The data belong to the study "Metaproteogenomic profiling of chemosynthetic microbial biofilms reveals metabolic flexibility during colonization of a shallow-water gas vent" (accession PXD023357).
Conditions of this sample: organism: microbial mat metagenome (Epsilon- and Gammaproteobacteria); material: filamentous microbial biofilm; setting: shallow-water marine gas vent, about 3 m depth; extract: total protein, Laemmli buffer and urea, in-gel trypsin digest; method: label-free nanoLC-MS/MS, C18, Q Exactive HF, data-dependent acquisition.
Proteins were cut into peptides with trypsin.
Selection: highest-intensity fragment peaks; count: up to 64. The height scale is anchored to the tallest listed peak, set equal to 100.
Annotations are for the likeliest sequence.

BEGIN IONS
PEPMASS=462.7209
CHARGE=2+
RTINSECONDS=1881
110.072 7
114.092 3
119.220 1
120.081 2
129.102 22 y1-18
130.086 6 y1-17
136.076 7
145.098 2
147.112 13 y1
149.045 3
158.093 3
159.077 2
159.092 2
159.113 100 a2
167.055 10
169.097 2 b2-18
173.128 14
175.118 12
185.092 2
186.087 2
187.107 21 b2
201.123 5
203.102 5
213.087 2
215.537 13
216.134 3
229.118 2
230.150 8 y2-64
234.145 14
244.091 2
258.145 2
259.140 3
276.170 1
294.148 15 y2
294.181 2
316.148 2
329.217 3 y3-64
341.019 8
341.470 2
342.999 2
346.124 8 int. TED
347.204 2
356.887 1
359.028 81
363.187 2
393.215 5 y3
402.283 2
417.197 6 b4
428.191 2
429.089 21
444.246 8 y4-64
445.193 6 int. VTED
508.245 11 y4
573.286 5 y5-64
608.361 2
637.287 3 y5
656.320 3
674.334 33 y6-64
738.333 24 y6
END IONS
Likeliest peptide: SVTEDVM(ox)K [0.99]
Modifications: oxidation on M7
Formula: C37H65N9O16S
Theoretical neutral mass: 923.4270 Da
Intensity explained: 54%
Order not fixed by the main ion series: S1-V2